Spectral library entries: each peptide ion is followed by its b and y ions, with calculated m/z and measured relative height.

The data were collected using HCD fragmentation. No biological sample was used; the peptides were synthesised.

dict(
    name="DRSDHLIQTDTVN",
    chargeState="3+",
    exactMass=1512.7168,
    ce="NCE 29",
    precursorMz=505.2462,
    mz=[133.061, 362.672, 419.214, 483.244, 533.767, 591.281, 611.253, 641.805, 724.337, 837.421, 965.480],
    abundance=[999, 148, 110, 319, 152, 716, 94, 442, 156, 354, 90],
    annotation=["y1", "b6(2+)", "b7(2+)", "b8(2+)", "b9(2+)", "b10(2+)", "b5", "b11(2+)", "b6", "b7", "b8"]
)

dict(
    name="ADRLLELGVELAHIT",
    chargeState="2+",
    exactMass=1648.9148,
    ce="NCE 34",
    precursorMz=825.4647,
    mz=[120.066, 187.071, 233.150, 343.172, 370.208, 434.748, 441.246, 456.257, 484.282, 548.803, 554.330, 569.341, 605.346, 640.864, 683.372, 698.383, 709.394, 732.433, 765.936, 811.467, 839.462, 868.489, 952.546, 967.557, 1081.589, 1096.600, 1209.684, 1280.721, 1307.757, 1417.780],
    abundance=[4, 7, 39, 46, 215, 48, 57, 18, 113, 234, 19, 37, 70, 24, 11, 110, 389, 21, 113, 65, 11, 132, 10, 125, 9, 466, 203, 999, 5, 39],
    annotation=["y1", "b2", "y2", "b3", "y3", "b8(2+)", "y4", "b4", "b9(2+)", "b10(2+)", "y5", "b5", "b11(2+)", "b12(2+)", "y6", "b6", "b13(2+)", "y13(2+)", "b14(2+)", "b7", "y8", "b8", "y9", "b9", "y10", "b10", "b11", "b12", "y12", "b13"]
)

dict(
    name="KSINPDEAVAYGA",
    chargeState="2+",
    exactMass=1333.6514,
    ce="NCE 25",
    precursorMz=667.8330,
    mz=[147.076, 310.140, 329.218, 381.177, 392.695, 428.214, 443.261, 477.748, 480.245, 513.267, 551.282, 594.798, 623.309, 655.341, 784.384, 855.421, 892.405, 954.489, 1025.526, 1188.589, 1245.611],
    abundance=[207, 538, 12, 136, 9, 120, 66, 392, 24, 419, 8, 94, 100, 16, 44, 230, 32, 393, 999, 112, 5],
    annotation=["y2", "y3", "b3", "y4", "b7(2+)", "b8(2+)", "b4", "b9(2+)", "y5", "b10(2+)", "y6", "b11(2+)", "b12(2+)", "b6", "b7", "b8", "y9", "b9", "b10", "b11", "b12"]
)

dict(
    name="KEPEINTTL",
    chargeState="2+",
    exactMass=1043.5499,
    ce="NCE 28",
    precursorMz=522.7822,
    mz=[132.102, 233.150, 258.145, 299.166, 334.197, 355.198, 356.187, 406.711, 457.235, 484.240, 561.324, 597.324, 711.367, 787.420, 812.415, 913.463],
    abundance=[841, 999, 209, 20, 110, 29, 154, 401, 45, 323, 41, 748, 618, 275, 935, 744],
    annotation=["y1", "y2", "b2", "b5(2+)", "y3", "b3", "b6(2+)", "b7(2+)", "b8(2+)", "b4", "y5", "b5", "b6", "y7", "b7", "b8"]
)

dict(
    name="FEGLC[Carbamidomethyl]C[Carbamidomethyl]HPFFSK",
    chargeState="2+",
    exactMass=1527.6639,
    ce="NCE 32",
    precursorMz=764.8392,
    mz=[147.113, 234.145, 277.118, 334.140, 381.213, 447.224, 461.716, 528.282, 541.731, 574.736, 598.273, 625.334, 626.784, 691.305, 762.393, 767.285, 904.344, 922.424, 1001.397, 1082.455, 1148.465, 1195.539, 1252.560, 1295.534, 1381.603, 1382.566],
    abundance=[197, 461, 555, 736, 344, 46, 13, 144, 149, 8, 81, 999, 283, 88, 144, 13, 148, 204, 37, 383, 71, 51, 333, 41, 31, 45],
    annotation=["y1", "y2", "b2", "b3", "y3", "b4", "y7(2+)", "y4", "y8(2+)", "b9(2+)", "y9(2+)", "y5", "y10(2+)", "y11(2+)", "y6", "b6", "b7", "y7", "b8", "y8", "b9", "y9", "y10", "b10", "y11", "b11"]
)

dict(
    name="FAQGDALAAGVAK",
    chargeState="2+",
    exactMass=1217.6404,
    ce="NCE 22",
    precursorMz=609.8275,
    mz=[147.113, 218.150, 219.113, 347.171, 404.193, 445.277, 500.775, 516.314, 536.293, 629.398, 703.341, 815.462, 872.484, 1000.542],
    abundance=[215, 107, 312, 240, 148, 154, 999, 204, 165, 137, 155, 183, 741, 237],
    annotation=["y1", "y2", "b2", "b3", "b4", "y5", "y11(2+)", "y6", "y12(2+)", "y7", "b7", "y9", "y10", "y11"]
)

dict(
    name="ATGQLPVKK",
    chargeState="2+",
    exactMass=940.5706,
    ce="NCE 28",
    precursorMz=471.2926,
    mz=[147.113, 173.092, 275.208, 358.172, 385.250, 435.774, 584.413, 769.493, 870.541],
    abundance=[280, 385, 169, 82, 257, 487, 214, 999, 74],
    annotation=["y1", "b2", "y2", "b4", "y7(2+)", "y8(2+)", "y5", "y7", "y8"]
)

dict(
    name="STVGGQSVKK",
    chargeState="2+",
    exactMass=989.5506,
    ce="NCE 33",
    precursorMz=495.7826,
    mz=[147.113, 189.087, 275.208, 345.177, 352.208, 374.276, 401.743, 452.267, 461.308, 589.367, 646.388, 703.410, 802.478, 903.526],
    abundance=[196, 273, 136, 16, 54, 30, 212, 58, 55, 17, 140, 999, 484, 12],
    annotation=["y1", "b2", "y2", "b4", "y7(2+)", "y3", "y8(2+)", "y9(2+)", "y4", "y5", "y6", "y7", "y8", "y9"]
)

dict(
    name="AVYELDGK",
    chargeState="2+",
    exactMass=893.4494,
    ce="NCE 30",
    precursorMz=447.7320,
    mz=[147.113, 171.113, 204.134, 334.176, 561.288, 724.351],
    abundance=[582, 752, 190, 149, 196, 999],
    annotation=["y1", "b2", "y2", "b3", "y5", "y6"]
)

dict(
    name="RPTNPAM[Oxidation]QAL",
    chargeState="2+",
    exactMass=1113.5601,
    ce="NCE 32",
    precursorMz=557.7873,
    mz=[132.102, 203.139, 254.161, 283.656, 319.174, 331.198, 355.209, 392.692, 456.721, 469.252, 478.233, 492.240, 637.342, 646.323, 784.377, 912.436, 983.473],
    abundance=[263, 187, 59, 178, 475, 50, 50, 577, 291, 789, 42, 388, 999, 72, 739, 318, 113],
    annotation=["y1", "y2", "b2", "b5(2+)", "b6(2+)", "y3", "b3", "b7(2+)", "b8(2+)", "b4", "y4", "b9(2+)", "b6", "y6", "b7", "b8", "b9"]
)

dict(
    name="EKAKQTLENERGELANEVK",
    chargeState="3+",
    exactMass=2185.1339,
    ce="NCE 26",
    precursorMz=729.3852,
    mz=[147.113, 246.181, 258.145, 329.182, 375.224, 457.277, 489.267, 508.280, 560.304, 572.801, 585.336, 629.823, 664.352, 673.388, 686.383, 694.344, 750.886, 757.384, 799.467, 801.410, 813.926, 849.444, 859.452, 865.439, 906.466, 928.510, 929.487, 965.005, 970.987, 1020.521, 1042.553, 1171.595],
    abundance=[476, 677, 127, 309, 37, 117, 39, 82, 34, 25, 75, 172, 50, 62, 593, 102, 160, 74, 26, 511, 76, 146, 43, 742, 234, 43, 470, 999, 876, 331, 16, 18],
    annotation=["y1", "y2", "b2", "b3", "y3", "b4", "y4", "y9(2+)", "y5", "y10(2+)", "b5", "y11(2+)", "b11(2+)", "y6", "b6", "y12(2+)", "y13(2+)", "b13(2+)", "b7", "y14(2+)", "b14(2+)", "b15(2+)", "y8", "y15(2+)", "b16(2+)", "b8", "y16(2+)", "y17(2+)", "b17(2+)", "b18(2+)", "b9", "b10"]
)

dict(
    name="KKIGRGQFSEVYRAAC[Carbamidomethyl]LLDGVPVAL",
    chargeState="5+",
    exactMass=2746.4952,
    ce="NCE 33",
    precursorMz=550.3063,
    mz=[129.102, 132.102, 203.139, 257.197, 384.746, 399.260, 458.280, 501.796, 564.650, 566.317, 615.851, 617.993, 655.688, 693.382, 731.725, 750.732, 774.407, 775.434, 846.471, 926.486, 983.028, 1039.570, 1125.594],
    abundance=[633, 965, 488, 59, 31, 422, 26, 48, 184, 138, 102, 999, 515, 103, 363, 509, 88, 47, 73, 115, 174, 47, 397],
    annotation=["b2(2+)", "y1", "y2", "b2", "b7(2+)", "y4", "b8(2+)", "b9(2+)", "b15(3+)", "b10(2+)", "b11(2+)", "b16(3+)", "b17(3+)", "b18(3+)", "b19(3+)", "b20(3+)", "y21(3+)", "b13(2+)", "b15(2+)", "b16(2+)", "b17(2+)", "b18(2+)", "b20(2+)"]
)

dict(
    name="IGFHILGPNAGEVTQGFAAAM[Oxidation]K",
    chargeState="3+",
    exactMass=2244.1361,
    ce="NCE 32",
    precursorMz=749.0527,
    mz=[147.113, 171.113, 294.148, 365.185, 418.245, 420.208, 436.222, 455.240, 470.731, 475.266, 507.260, 510.785, 539.296, 568.324, 603.817, 654.328, 681.408, 711.349, 738.430, 839.408, 839.417, 940.456, 949.525, 1020.562, 1039.524, 1077.584, 1206.627],
    abundance=[336, 185, 393, 374, 125, 94, 417, 424, 91, 404, 414, 369, 267, 779, 323, 222, 565, 999, 299, 375, 375, 663, 235, 216, 192, 273, 442],
    annotation=["y1", "b2", "y2", "y3", "b8(2+)", "y8(2+)", "y4", "b4", "y9(2+)", "b9(2+)", "y5", "b10(2+)", "b11(2+)", "b5", "b12(2+)", "y6", "b6", "y7", "b7", "y8", "y17(2+)", "y9", "b9", "b10", "y10", "b11", "b12"]
)

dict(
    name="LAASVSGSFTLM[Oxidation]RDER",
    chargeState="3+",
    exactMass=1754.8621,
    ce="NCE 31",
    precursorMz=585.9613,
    mz=[175.119, 185.128, 256.166, 304.162, 343.198, 575.290, 586.320, 614.293, 657.809, 669.348, 707.343, 750.859, 786.378, 791.383, 821.896],
    abundance=[204, 567, 109, 571, 81, 20, 926, 187, 690, 14, 315, 533, 999, 17, 446],
    annotation=["y1", "b2", "b3", "y2", "b4", "y4", "b7", "y10(2+)", "y11(2+)", "b13(2+)", "y12(2+)", "y13(2+)", "y14(2+)", "b15(2+)", "y15(2+)"]
)